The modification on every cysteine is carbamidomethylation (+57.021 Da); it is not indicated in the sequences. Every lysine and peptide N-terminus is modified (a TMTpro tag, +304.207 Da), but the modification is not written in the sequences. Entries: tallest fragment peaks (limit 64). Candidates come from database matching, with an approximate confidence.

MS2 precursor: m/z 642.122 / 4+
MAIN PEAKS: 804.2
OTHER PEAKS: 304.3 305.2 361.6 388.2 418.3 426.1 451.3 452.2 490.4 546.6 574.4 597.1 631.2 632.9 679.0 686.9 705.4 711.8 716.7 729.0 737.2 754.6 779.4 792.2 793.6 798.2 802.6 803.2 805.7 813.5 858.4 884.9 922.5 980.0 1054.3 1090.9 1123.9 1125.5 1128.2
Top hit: IKELTYQTEEDRK 90%
PTMs: only the fixed ones; Elemental formula: C95[13C]21H192N22[15N]6O35; Matched intensity: 9%; Species: Homo sapiens
Peaks accounted for:
y2²⁺	304.3
y1	451.3
b3²⁺	490.4
b8²⁺	793.6
b10²⁺	922.5
b11²⁺	980.0

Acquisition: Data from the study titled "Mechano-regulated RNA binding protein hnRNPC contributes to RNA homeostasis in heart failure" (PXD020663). The sample was obtained from Homo sapiens. Proteins were subjected to digestion with trypsin. Instrument = Orbitrap Fusion Lumos; fragmentation = CID. Fragment masses are of low resolution, good to about 0.5 m/z.